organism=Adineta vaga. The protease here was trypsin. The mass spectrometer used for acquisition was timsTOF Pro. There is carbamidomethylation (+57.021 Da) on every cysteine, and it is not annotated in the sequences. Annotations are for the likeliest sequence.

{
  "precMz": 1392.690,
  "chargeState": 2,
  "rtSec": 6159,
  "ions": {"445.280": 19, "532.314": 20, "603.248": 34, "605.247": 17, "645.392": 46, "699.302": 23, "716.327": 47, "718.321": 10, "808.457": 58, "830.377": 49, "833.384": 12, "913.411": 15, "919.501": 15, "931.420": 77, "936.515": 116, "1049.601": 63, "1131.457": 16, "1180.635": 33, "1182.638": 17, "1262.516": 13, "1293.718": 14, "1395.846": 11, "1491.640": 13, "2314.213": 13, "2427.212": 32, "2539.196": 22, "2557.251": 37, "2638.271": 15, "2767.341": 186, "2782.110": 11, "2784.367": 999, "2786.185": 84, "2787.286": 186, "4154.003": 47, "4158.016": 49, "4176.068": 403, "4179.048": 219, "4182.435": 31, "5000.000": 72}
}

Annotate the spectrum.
[(445.280, "y4"), (532.314, "y5"), (645.392, "y6"), (808.457, "y7"), (936.515, "y8"), (1049.601, "y9"), (1180.635, "y10"), (1293.718, "y11"), (2427.212, "y21"), (603.248, "b5"), (716.327, "b6"), (830.377, "b7"), (931.420, "b8"), (1491.640, "b13"), (2539.196, "b22"), (2638.271, "b23"), (919.501, "y8-NH3"), (699.302, "b6-NH3"), (913.411, "b8-H2O"), (2784.367, "p")]

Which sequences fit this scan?
DLENMINTSMNDLLMIQYLSQAVK (99%)

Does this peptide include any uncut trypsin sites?
None were missed.

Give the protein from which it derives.
MPN domain-containing protein (EDS130_LOCUS18358, A0A814LYH0, Adineta ricciae), residues 246 to 269 (not unique: other genes encoding it, 1).